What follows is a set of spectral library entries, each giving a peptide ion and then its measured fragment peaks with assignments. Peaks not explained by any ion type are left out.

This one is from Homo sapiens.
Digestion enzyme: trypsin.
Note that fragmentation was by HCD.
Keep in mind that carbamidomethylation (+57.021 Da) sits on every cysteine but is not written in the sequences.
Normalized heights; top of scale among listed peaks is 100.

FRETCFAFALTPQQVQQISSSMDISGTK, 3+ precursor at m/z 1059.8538
226.119	19	internal PQ
354.177	25	internal PQQ
392.214	19	y4+
453.246	13	internal PQQV
505.300	9	y5+
565.758	12	b9++
581.306	11	internal PQQVQ
672.823	12	b11++
709.363	11	internal PQQVQQ
751.354	35	y7+
838.393	15	y8+
898.949	9	b15++
899.443	11	b15++ M+1
908.942	12	y17-NH3++
909.451	17	y17-NH3++ M+1
912.400	16	b7+
917.457	49	y17++
925.430	21	y9+
959.474	9	y18-NH3++
967.977	12	y18++
1012.463	72	y10+
1015.519	9	y19-H2O++
1051.507	9	y20-NH3++
1125.551	38	y11+
1130.513	34	b9+
1215.605	10	a10+
1236.581	10	y12-NH3+
1243.590	41	b10+
1253.610	29	y12+
1254.615	34	y12+ M+1
1316.646	9	a11+
1326.641	13	b11-H2O+
1327.643	15	b11-H2O+ M+1
1344.643	100	b11+
1364.644	19	y13-NH3+
1381.663	38	y13+
1480.737	18	y14+
1608.810	9	y15+
1796.874	11	b15+
1833.898	34	y17+
Estimated confidence: secure

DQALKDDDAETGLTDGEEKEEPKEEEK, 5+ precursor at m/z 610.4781
129.102	59	y1-H2O+
147.112	24	y1+
159.076	13	internal TG
201.086	14	internal AE
226.082	8	b2-H2O+
227.065	17	b2-NH3+
244.092	65	b2+
258.144	14	y2-H2O+
276.154	23	y2+
315.129	26	b3+
355.196	18	internal EPK
380.196	16	y6++
387.185	13	y3-H2O+
474.180	12	internal KDDD
487.561	21	y12+++
534.238	11	y4+
559.585	12	y14+++
559.920	16	y14+++ M+1
637.805	21	y10++
649.970	14	y17+++
730.839	53	y12++
759.391	32	y6+
779.342	10	y13-H2O++
779.837	14	y13-NH3++
788.354	51	y13++
838.875	100	y14++
888.422	15	y7+
895.406	21	y15++
901.376	21	b8+
923.932	42	y16++
972.413	12	b9+
Estimated confidence: secure

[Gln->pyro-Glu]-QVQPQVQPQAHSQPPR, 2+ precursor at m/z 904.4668
175.119	5	y1+
226.118	31	internal QP
228.134	3	internal VQ
325.186	27	internal VQP
339.166	19	b3+
369.225	40	y3+
453.246	35	internal VQPQ
497.286	4	y4+
564.281	22	b5+
584.319	5	y5+
663.351	22	b6+
721.376	6	y6+
726.875	11	y13-NH3++
735.384	56	y13++
735.886	70	y13++ M+1
790.904	6	y14-NH3++
895.953	12	prec-NH3++
1017.523	100	y9+
1128.559	5	y10-NH3+
1145.583	37	y10+
1244.642	12	y11+
1439.706	12	b13+
1440.707	15	b13+ M+1
1469.760	11	y13+
Estimated confidence: secure